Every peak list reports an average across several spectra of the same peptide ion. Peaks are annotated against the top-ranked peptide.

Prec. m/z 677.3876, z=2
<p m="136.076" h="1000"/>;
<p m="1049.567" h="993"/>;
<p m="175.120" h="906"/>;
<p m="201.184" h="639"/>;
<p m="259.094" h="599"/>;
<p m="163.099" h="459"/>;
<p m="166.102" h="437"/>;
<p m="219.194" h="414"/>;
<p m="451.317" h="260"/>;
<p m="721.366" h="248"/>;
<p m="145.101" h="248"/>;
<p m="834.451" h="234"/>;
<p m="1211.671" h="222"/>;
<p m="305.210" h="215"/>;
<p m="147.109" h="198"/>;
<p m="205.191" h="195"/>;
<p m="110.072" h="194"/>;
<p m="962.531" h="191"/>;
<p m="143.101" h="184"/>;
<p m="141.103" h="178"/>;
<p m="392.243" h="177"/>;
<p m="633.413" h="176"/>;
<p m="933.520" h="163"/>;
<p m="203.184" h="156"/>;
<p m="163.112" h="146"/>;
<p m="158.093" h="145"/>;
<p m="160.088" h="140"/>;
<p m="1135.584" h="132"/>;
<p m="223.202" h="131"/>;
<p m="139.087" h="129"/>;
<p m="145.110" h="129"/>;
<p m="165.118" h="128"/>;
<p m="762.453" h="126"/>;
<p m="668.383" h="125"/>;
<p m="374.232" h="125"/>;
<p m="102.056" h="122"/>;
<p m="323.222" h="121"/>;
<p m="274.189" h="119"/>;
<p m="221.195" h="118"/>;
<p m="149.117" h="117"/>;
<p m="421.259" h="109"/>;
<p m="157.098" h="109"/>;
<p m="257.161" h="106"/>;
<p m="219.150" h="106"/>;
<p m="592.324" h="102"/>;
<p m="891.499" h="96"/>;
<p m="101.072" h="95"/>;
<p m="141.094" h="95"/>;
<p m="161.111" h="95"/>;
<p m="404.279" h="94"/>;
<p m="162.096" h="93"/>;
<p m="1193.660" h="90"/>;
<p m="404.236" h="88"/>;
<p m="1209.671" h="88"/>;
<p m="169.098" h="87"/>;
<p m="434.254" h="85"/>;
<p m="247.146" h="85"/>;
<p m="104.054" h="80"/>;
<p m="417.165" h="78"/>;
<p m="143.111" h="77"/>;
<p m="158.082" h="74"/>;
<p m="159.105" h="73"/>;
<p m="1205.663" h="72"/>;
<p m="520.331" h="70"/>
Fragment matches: 175.120 -> y1; 274.189 -> y2; 421.259 -> y3; 520.331 -> y4; 633.413 -> y5; 762.453 -> y6; 891.499 -> y7; 962.531 -> y8; 392.243 -> b1; 592.324 -> b3; 721.366 -> b4; 834.451 -> b5; 933.520 -> b6; 158.093 -> y1-NH3; 257.161 -> y2-NH3; 404.236 -> y3-NH3; 668.383 -> prec-H2O++; 102.056 -> imm(E); 305.210 -> intact tag
Candidate sequences: {"(itraq8)-SAEELVFVR": 0.99}
Mods: an iTRAQ 8-plex tag on the N-terminus
Molecular formula: C54[13C]7H100N15[15N]O18
Matched intensity: 27%
Bond coverage: 8 of 8
Organism: Escherichia coli
Residues whose order the peaks leave open: none

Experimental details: Species: Escherichia coli. Fragmentation technique: HCD.